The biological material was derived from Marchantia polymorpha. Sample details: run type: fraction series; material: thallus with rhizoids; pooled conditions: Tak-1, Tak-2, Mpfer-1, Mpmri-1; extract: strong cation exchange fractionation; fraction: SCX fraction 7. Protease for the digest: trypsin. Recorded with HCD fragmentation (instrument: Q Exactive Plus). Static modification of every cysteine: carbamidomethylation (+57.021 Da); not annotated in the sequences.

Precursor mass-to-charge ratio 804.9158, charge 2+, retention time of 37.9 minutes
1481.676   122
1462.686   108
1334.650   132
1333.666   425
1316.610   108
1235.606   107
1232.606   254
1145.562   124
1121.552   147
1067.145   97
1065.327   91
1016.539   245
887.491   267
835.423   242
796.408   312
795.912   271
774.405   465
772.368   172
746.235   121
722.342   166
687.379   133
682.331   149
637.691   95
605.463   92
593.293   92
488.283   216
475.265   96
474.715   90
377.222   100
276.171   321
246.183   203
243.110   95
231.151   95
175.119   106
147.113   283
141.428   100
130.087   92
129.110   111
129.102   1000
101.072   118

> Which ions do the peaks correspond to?
y1 +K at 147.113, y2 +V at 246.183, y4 +NQ at 488.283, y6 +AQ at 687.379, y7 +S at 774.405, y8 +I at 887.491, y9 +E at 1016.539, y10 +E at 1145.562, y11 +S at 1232.606, y12 +T at 1333.666, b2 +KF at 276.171, b3 +T at 377.222, b5 +SE at 593.293, b6 +E at 722.342, b7 +I at 835.423, b10 +SAQ at 1121.552, b11 +N at 1235.606, b12 2+ +Q at 682.331, y1-H2O at 129.102, y1-NH3 at 130.087, prec-H2O 2+ at 795.912, prec-NH3 2+ at 796.408, int(QN) at 243.110, imm. Q at 101.072

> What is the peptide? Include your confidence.
1. KFTSEEISAQNQVK | 0.99

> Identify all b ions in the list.
b2, b3, b5, b6, b7, b10, b11 and b12.

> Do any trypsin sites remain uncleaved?
1 missed, following K1.